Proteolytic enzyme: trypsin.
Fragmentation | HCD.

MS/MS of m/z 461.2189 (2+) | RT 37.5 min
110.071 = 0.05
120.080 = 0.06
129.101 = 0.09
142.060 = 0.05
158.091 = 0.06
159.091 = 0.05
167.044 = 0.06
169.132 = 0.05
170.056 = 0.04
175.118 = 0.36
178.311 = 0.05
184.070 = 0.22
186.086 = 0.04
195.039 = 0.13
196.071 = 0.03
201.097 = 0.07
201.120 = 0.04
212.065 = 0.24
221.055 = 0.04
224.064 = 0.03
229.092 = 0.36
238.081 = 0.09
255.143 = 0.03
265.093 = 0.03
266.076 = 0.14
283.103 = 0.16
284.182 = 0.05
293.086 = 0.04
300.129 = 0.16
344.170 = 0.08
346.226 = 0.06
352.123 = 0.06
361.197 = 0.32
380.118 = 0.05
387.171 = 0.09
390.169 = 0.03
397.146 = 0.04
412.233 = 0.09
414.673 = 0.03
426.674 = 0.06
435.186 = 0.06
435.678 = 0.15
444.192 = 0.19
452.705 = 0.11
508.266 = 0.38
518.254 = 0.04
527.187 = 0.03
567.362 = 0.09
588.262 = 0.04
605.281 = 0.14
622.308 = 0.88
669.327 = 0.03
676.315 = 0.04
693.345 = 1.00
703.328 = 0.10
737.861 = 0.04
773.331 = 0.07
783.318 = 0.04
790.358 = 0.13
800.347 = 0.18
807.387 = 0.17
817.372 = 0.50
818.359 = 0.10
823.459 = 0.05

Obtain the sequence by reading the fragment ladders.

Charge 2+ and m/z 461.2189 put the neutral mass of the precursor at 920.423 Da.

y ions: C-terminus first, starting mass water plus a proton (19.018):
y1 175.118: +156.100 = R
y2 361.197: +186.079 = W
y3 508.266: +147.069 = F
y4 622.308: +114.042 = N
y5 693.345: +71.037 = A
y6 807.387: +114.042 = N
Difference between MH+ and the last y ion: 114.04 = N

From the N-terminus, the b series, with one proton (1.007) as its origin:
b2 229.092: +228.085 = a mass that would fit M + P, or N + N
b3 300.129: +71.037 = A

This spectrum was matched to NNANFWR, which has a computed mass of 920.425 Da.

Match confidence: firm
Matched peaks: y1 = 175.118, y2 = 361.197, y3 = 508.266, y4 = 622.308, y5 = 693.345, y6 = 807.387, b2 = 229.092, b3 = 300.129, y1-NH3 = 158.091, y2-NH3 = 344.170, y4-NH3 = 605.281, y5-NH3 = 676.315, y6-NH3 = 790.358, b2-NH3 = 212.065, b3-NH3 = 283.103, b4-NH3 = 397.146, a2 = 201.097, precursor-NH3^2 = 452.705, internal-NA = 186.086, immonium F = 120.080, immonium W = 159.091